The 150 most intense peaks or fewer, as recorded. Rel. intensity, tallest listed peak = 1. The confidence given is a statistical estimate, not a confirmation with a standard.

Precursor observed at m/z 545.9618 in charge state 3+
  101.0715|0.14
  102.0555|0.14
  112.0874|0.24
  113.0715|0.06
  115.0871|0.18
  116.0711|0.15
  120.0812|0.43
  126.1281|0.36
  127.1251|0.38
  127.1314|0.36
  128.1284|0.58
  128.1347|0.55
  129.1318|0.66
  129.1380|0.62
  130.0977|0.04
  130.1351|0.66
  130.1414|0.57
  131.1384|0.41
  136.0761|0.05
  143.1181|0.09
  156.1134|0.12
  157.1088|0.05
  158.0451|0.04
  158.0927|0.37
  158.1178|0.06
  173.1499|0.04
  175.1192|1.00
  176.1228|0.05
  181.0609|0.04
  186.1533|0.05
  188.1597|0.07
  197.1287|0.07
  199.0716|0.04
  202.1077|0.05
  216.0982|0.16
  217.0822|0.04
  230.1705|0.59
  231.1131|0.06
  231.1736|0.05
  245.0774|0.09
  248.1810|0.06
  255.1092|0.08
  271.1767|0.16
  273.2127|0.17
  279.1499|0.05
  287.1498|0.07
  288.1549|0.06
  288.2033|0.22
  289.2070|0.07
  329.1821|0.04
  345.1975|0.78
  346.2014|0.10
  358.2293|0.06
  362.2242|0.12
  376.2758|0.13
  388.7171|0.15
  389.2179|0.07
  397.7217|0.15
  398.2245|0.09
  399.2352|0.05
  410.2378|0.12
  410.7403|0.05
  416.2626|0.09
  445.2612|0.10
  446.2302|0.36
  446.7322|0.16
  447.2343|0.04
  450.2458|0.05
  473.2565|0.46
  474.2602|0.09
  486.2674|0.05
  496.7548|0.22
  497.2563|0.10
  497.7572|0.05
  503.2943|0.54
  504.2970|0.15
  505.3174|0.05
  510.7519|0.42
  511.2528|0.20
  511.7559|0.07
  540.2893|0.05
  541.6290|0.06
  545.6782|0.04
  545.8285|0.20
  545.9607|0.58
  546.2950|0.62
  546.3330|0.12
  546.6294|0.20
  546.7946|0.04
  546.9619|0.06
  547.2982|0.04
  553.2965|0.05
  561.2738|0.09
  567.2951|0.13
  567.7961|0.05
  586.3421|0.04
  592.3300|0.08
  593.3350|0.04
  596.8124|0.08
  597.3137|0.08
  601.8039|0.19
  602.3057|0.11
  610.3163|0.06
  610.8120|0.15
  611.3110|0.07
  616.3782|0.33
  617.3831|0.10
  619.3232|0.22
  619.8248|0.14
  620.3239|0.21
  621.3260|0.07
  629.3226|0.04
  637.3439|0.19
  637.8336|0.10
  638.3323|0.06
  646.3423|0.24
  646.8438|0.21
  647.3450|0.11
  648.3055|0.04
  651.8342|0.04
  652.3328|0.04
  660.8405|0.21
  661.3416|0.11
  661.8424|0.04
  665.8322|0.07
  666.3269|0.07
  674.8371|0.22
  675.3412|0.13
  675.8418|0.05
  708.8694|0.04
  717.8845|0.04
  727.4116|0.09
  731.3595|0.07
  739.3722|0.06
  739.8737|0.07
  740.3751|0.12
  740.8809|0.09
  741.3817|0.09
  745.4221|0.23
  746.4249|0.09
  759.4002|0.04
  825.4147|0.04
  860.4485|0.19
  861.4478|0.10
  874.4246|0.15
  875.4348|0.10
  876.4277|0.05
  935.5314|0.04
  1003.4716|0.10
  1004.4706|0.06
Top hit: (tmt)-DQFRDEISQLR
Assignment confidence: 0.99
Lower-ranked matches: none
Molecular formula: C67[13C]4H115N20[15N]O23 | Bonds covered: 9 of 10 | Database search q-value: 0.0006 | Measured neutral mass: 1634.864 Da | Order not fixed by the main ion series: F3-R4
Fragment annotation:
* 101.0715 = Imm-Q
* 102.0555 = Imm-E
* 112.0874 = Imm-R-NH3
* 120.0812 = Imm-F
* 126.1281 = reporter ion
* 127.1251 = reporter ion
* 127.1314 = reporter ion
* 128.1284 = reporter ion
* 128.1347 = reporter ion
* 129.1318 = reporter ion
* 129.1380 = reporter ion
* 130.1351 = reporter ion
* 130.1414 = reporter ion
* 131.1384 = reporter ion
* 157.1088 = y1-H2O
* 158.0927 = y1-NH3
* 175.1192 = y1
* 176.1228 = y1 M+1
* 216.0982 = internal SQ
* 217.0822 = internal DE-CO
* 230.1705 = tag ion
* 231.1736 = tag ion M+1
* 245.0774 = internal DE
* 271.1767 = y2-NH3
* 288.2033 = y2
* 289.2070 = y2 M+1
* 329.1821 = internal ISQ
* 345.1975 = b1
* 346.2014 = b1 M+1
* 388.7171 = b4++
* 389.2179 = b4++ M+1
* 399.2352 = y3-NH3
* 416.2626 = y3
* 445.2612 = a2
* 446.2302 = b5++
* 446.7322 = b5++ M+1
* 447.2343 = b5++ M+2
* 473.2565 = b2
* 474.2602 = b2 M+1
* 486.2674 = y4-NH3
* 503.2943 = y4
* 504.2970 = y4 M+1
* 510.7519 = b6++
* 511.2528 = b6++ M+1
* 511.7559 = b6++ M+2
* 540.2893 = parent-NH3+++
* 545.9607 = parent+++
* 546.2950 = parent+++ M+1
* 546.6294 = parent+++ M+2
* 546.9619 = parent+++ M+3
* 567.2951 = b7++
* 567.7961 = b7++ M+1
* 592.3300 = a3
* 593.3350 = a3 M+1
* 601.8039 = b8-H2O++
* 602.3057 = b8-H2O++ M+1
* 610.8120 = b8++
* 611.3110 = b8++ M+1
* 616.3782 = y5
* 617.3831 = y5 M+1
* 637.8336 = y10-NH3++
* 638.3323 = y10-NH3++ M+1
* 646.3423 = y10++
* 646.8438 = y10++ M+1
* 647.3450 = y10++ M+2
* 665.8322 = b9-H2O++
* 674.8371 = b9++
* 675.3412 = b9++ M+1
* 675.8418 = b9++ M+2
* 727.4116 = y6-H2O
* 745.4221 = y6
* 746.4249 = y6 M+1
* 759.4002 = b4-NH3
* 860.4485 = y7
* 861.4478 = y7 M+1
* 874.4246 = b5-NH3
* 875.4348 = b5-NH3 M+1
* 1003.4716 = b6-NH3
* 1004.4706 = b6-NH3 M+1

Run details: Material from Mus musculus was analysed. Sample details: strain: C57BL/6 background; material: tibialis anterior muscle; health: mixed: healthy and Duchenne muscular dystrophy models; time: 16 weeks of age; multiplexed genotypes: wild type, mdx, mdx52 (3 mice each); fraction: IEF fraction 44. Proteins were proteolysed with trypsin. MS2 spectra: HCD, acquired on Q Exactive.